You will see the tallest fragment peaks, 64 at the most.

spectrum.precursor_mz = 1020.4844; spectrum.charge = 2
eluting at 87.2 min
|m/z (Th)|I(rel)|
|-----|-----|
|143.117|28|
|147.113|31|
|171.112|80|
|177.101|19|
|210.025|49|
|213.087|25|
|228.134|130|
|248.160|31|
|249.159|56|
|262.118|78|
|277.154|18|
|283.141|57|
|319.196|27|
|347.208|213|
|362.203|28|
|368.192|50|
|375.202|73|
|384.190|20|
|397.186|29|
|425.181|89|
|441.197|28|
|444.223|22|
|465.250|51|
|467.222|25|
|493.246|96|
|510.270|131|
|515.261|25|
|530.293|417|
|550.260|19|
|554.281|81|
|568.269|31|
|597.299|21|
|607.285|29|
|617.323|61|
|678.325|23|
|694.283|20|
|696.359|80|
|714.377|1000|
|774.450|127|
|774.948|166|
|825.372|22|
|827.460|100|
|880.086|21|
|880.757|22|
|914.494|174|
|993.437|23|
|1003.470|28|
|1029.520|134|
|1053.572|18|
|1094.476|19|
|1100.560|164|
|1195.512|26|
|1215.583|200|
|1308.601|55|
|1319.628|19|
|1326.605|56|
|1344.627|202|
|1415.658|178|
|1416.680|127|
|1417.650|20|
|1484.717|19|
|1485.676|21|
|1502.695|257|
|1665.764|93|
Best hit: LGGFYSAEDADSLPSPNATK
Confidence: 0.99
Precursor error: +2.9 ppm | Intensity explained: 72% | Bond coverage: 17 of 19 | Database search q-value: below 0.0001 | Protein match: Spermatogenesis-associated protein 20-like TRX domain-containing protein (NEMVEDRAFT_v1g171824, A7SLB5) | Protein's organism: Nematostella vectensis | Precursor neutral mass: 2038.954 Da
Annotation: y7 714.38; y5 530.29; y15 1502.70; a4 347.21; y13 1344.63; y12 1215.58; y14 1415.66; y9 914.49; y11 1100.56; y10 1029.52; b3 228.13; y8 827.46; y16 1665.76; internal GGFY 425.18; b2 171.11; internal GGF 262.12; b4 375.20; y6 617.32; internal PNA 283.14; y2 248.16; y1 147.11; internal PSPNAT 568.27; b6-H2O 607.29; a2 143.12; y3 319.20; y10++ 515.26; internal PSPNA 467.22; b7-H2O 678.33; b10-H2O 993.44; b8 825.37; y15-NH3 1485.68; internal PNAT 384.19

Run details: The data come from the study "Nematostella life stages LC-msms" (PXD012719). Organism of origin: Nematostella vectensis. Protein digestion was performed with trypsin. Instrument = Q Exactive; fragmentation = HCD.